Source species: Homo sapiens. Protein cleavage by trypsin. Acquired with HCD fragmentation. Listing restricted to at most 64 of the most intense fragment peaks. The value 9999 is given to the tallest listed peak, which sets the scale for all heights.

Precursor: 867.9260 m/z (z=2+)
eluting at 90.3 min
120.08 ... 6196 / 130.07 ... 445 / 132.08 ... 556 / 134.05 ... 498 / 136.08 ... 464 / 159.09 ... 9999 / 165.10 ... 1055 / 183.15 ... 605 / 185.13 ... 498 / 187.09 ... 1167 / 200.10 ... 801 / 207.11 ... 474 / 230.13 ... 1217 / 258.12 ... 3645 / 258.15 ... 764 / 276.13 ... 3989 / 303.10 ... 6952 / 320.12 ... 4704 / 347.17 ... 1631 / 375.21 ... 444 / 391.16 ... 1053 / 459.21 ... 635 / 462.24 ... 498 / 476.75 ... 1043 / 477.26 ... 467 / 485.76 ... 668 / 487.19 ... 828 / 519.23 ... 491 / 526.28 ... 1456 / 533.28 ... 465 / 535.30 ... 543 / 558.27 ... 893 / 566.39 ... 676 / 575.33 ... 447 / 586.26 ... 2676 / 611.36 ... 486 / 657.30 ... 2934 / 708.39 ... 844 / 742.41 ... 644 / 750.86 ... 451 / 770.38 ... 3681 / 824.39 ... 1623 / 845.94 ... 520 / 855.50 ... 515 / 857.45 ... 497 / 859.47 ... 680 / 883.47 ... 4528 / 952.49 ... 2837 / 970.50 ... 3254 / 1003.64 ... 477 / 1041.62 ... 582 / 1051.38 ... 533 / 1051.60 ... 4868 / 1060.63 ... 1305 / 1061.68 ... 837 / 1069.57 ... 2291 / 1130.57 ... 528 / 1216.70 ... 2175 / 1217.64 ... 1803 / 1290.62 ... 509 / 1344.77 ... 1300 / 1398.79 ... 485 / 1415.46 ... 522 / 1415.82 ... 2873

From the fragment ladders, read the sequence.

The neutral mass calculated from the precursor m/z 867.9260 and charge 2+ is 1733.837 Da.

y ladder, read from the C-terminal end, beginning with water plus a proton (19.018):
y1 134.05: +115.03 = D
y2 320.12: +186.07 = W
y3 391.16: +71.04 = A
y4 519.23: +128.07 = Q
From the last y ion to the intact peptide (MH+): 1215.61 = a gap that this step does not resolve

b ladder from the N-terminus, baseline proton = 1.007:
b? 487.19: +486.18 = a gap that this step does not resolve
b? 586.26: +99.07 = V
b? 657.30: +71.04 = A
b? 770.38: +113.08 = L/I
b? 883.47: +113.09 = L/I
b? 970.50: +87.03 = S
b? 1069.57: +99.07 = V

The complement of y 519.23 lies 147.05 from b 1069.57: F

Sequence with mass gaps: <486.18>VALLSVFQAWD. L stands for leucine or isoleucine, which have the same mass.

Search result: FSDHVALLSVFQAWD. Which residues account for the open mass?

486.18 = FSDH (calculated 486.186)
Peptide mass: 1733.841 Da (calculated).

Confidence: 99%
Peak labels: immonium W 159.09, immonium F 120.08, y2 320.12, b8 883.47, int(FQ) 276.13, b7 770.38, int(AW) 258.12, b9 970.50, b6 657.30, b9-H2O 952.49, b5 586.26, b10 1069.57, int(FQA) 347.17, b10-H2O++ 526.28, int(AW-CO) 230.13, y3 391.16, b9-H2O++ 476.75, a5 558.27, b4 487.19, int(QA) 200.10, b9++ 485.76, a4 459.21, b10++ 535.30, y1 134.05, int(AL) 185.13, int(SVFQ) 462.24, y4 519.23, a2 207.11, b9-H2O++ 13C 477.26, int(VFQ) 375.21